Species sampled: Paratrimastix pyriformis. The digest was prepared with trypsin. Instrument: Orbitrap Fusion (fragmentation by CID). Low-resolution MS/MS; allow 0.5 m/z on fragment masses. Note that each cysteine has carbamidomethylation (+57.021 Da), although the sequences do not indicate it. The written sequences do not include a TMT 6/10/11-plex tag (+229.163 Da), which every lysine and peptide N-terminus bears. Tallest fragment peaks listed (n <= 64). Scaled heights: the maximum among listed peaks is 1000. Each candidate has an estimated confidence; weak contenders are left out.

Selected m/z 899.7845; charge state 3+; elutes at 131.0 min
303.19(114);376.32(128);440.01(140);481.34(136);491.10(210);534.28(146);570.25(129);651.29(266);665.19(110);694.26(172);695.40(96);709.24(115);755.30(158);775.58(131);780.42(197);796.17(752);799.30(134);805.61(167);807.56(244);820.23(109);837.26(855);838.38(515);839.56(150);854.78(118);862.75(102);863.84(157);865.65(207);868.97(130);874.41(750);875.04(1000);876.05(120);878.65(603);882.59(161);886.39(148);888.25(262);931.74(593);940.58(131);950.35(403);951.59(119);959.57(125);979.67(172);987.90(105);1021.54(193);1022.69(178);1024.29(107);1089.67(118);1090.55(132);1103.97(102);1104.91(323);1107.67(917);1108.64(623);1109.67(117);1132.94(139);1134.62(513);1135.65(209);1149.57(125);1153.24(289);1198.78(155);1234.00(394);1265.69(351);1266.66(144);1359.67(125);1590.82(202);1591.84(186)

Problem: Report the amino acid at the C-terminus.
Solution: R (arginine).

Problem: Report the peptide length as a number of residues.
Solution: Its length is 23 residues.

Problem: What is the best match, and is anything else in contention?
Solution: TLSYLATQPACLQALGECGMAGR
Probability correct: 99%

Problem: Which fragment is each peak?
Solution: 303.19 [y3+] | 491.10 [y5+] | 651.29 [y6+] | 780.42 [y7+] | 837.26 [y8+] | 950.35 [y9+] | 1021.54 [y10+] | 1149.57 [y11+] | 1590.82 [y15+] | 796.17 [y15++] | 694.26 [b4+] | 807.56 [b5+] | 878.65 [b6+] | 440.01 [b6++] | 979.67 [b7+] | 1107.67 [b8+] | 874.41 [b14++] | 959.57 [b16++] | 1024.29 [b17++] | 1103.97 [b18++] | 1132.94 [b19++] | 1234.00 [b21++] | 1089.67 [b8-H2O+] | 1090.55 [b8-NH3+] | 865.65 [b14-H2O++] | 695.40 [b4+ isotope] | 838.38 [y8+ isotope] | 1108.64 [b8+ isotope] | 1591.84 [y15+ isotope]

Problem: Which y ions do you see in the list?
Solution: y3, y5, y6, y7, y8, y9, y10, y11 and y15.

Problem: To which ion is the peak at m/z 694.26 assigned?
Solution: The peak at m/z 694.26 is the ion b4+, which here means the first 4 residues (TLSY), charge 1+.

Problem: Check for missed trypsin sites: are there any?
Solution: Zero missed sites.